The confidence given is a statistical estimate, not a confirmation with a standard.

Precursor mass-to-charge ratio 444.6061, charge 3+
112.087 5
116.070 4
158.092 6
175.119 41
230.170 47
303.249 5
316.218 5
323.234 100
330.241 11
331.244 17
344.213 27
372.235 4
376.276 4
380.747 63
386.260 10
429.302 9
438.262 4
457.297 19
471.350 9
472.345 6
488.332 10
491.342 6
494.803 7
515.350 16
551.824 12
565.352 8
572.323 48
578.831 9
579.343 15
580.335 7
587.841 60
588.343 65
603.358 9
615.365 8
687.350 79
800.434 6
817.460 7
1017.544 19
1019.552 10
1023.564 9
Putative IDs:
* [+229.1629]-NLDK[+229.1629]EVR, low, 55%
* [+229.1629]-NLN[+0.9840]DLRK[+229.1629], very low, 10%
More than one sequence is compatible with the scan.
Interpreted peaks under the best match: 112.087 imm(R-17), 158.092 y(1)-17, 175.119 y(1), 230.170 cleaved tag, 316.218 a(1), 344.213 b(1), 372.235 y(4)-17^2, 380.747 y(4)^2, 429.302 a(2), 438.262 y(5)^2, 457.297 b(2), 494.803 y(6)^2, 572.323 b(3)

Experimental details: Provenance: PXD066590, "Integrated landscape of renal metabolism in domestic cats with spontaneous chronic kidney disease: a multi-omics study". The sample was taken from Felis catus. Recorded for this sample: material: kidney medulla. Digestion: trypsin. The spectra were recorded on Orbitrap Fusion Lumos.